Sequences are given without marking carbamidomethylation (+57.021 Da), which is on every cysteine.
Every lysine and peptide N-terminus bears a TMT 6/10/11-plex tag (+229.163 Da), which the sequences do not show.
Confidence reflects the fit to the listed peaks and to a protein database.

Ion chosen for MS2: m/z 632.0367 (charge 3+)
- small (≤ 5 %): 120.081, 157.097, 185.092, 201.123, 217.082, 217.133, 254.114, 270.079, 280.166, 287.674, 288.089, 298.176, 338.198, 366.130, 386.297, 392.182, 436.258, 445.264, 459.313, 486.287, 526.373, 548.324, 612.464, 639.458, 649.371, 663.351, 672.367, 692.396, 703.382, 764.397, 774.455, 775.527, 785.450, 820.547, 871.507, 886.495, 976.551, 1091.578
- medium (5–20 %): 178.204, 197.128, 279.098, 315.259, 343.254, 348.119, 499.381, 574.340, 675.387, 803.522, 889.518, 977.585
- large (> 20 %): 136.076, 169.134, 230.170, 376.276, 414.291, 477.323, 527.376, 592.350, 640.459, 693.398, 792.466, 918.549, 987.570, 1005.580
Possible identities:
1. IAIIYDSPVTDTK, 0.99
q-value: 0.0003
Taxon: Mus musculus
Order taken from the database: none
Assignments: y1+ = 376.276, y2+ = 477.323, y3+ = 592.350, y4+ = 693.398, y5+ = 792.466, y6+ = 889.518, y6++ = 445.264, y7+ = 976.551, y8+ = 1091.578, b1+ = 343.254, b2+ = 414.291, b3+ = 527.376, b4+ = 640.459, b5+ = 803.522, b6+ = 918.549, b7+ = 1005.580, y2-H2O+ = 459.313, y3-H2O+ = 574.340, y3-H2O++ = 287.674, y4-H2O+ = 675.387, y4-H2O++ = 338.198, y5-H2O+ = 774.455, y6-H2O+ = 871.507, y6-H2O++ = 436.258, b7-H2O+ = 987.570, a1+ = 315.259, a2+ = 386.297, a3+ = 499.381, a4+ = 612.464, a5+ = 775.527, a7+ = 977.585, int(SP-CO) = 157.097, int(PV-CO) = 169.134, int(SP) = 185.092, int(PV) = 197.128, int(VT) = 201.123, int(TD) = 217.082, int(YD) = 279.098, int(PVT-H2O) = 280.166, int(PVT) = 298.176, int(YDS-H2O) = 348.119, int(YDS) = 366.130, int(IYD) = 392.182, immonium Y = 136.076, tag ion = 230.170

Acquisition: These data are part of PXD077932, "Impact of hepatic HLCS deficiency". Biological source: Mus musculus. Sample conditions: run type: fraction series; material: liver; genotype: Hlcs floxed; time: 24 h fasted; tmt mix: eGFP-injected control and iCre-injected Hlcs liver knockout; fraction: 9. Proteins were subjected to digestion with trypsin. The fragmentation method was HCD, and the measurements were made on Orbitrap Fusion Lumos.